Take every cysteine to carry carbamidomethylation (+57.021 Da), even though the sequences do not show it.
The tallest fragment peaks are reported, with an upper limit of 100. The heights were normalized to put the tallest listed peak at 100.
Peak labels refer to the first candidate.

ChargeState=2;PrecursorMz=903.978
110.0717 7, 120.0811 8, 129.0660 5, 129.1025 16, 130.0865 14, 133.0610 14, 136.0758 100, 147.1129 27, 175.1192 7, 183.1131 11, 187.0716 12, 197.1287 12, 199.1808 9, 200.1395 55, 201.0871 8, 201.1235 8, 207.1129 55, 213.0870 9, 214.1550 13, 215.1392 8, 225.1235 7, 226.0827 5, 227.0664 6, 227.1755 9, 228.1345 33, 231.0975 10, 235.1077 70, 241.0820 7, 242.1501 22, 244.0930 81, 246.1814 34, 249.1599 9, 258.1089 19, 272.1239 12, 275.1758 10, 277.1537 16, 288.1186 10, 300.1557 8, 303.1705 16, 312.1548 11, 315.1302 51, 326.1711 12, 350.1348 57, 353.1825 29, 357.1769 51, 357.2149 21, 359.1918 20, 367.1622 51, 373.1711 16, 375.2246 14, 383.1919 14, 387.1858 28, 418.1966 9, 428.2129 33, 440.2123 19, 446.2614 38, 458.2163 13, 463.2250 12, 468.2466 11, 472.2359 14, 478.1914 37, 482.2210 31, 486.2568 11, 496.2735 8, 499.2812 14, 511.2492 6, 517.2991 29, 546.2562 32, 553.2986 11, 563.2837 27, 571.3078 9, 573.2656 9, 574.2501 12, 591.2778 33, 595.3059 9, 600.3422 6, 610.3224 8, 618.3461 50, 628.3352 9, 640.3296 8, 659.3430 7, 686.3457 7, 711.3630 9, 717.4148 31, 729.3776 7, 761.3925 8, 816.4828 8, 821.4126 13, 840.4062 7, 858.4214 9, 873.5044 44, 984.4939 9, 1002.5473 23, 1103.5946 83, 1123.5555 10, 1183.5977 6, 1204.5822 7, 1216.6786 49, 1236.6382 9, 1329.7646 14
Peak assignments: [(147.1129, "y1 +K"), (246.1814, "y2 +V"), (375.2246, "y3 +E"), (446.2614, "y4 +A"), (517.2991, "y5 +A"), (618.3461, "y6 +T"), (717.4148, "y7 +V"), (816.4828, "y8 +V"), (873.5044, "y9 +G"), (1002.5473, "y10 +E"), (1103.5946, "y11 +T"), (1216.6786, "y12 +I"), (1329.7646, "y13 +L"), (235.1077, "b2 +YA"), (350.1348, "b3 +D"), (478.1914, "b4 +Q"), (591.2778, "b5 +L"), (129.1025, "y1-H2O"), (130.0865, "y1-NH3"), (357.2149, "y3-H2O"), (573.2656, "b5-H2O"), (574.2501, "b5-NH3"), (686.3457, "b6-H2O"), (207.1129, "a2"), (563.2837, "a5"), (183.1131, "int. VT-H2O"), (187.0716, "int. AD"), (197.1287, "int. IT-H2O"), (199.1808, "int. LI-CO"), (201.0871, "int. AE"), (201.1235, "int. VT"), (213.0870, "int. TE-H2O"), (214.1550, "int. QL-CO"), (215.1392, "int. IT"), (227.1755, "int. LI"), (231.0975, "int. TE"), (242.1501, "int. QL"), (244.0930, "int. DQ"), (272.1239, "int. AAE"), (288.1186, "int. TEG"), (300.1557, "int. AEV"), (315.1302, "int. ADQ"), (357.1769, "int. DQL"), (373.1711, "int. TAAE"), (387.1858, "int. TEGV"), (428.2129, "int. ADQL"), (136.0758, "imm Y")]
Peptide matches: {"YADQLITEGVVTAAEVK": "99%"}
Formula: C80H131N19O28
Calculated monoisotopic mass: 1805.9411 Da
Intensity explained: 65%
Backbone bonds with an ion: 15 of 16
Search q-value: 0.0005
Precursor neutral mass: 1805.941 Da
Residues whose order the peaks leave open: Y1-A2

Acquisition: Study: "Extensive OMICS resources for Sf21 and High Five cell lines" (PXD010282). The study covers Spodoptera frugiperda and Trichoplusia ni. For digestion, trypsin was used. Multiply charged fragments may be listed at their singly charged m/z, since the data were charge-deconvoluted.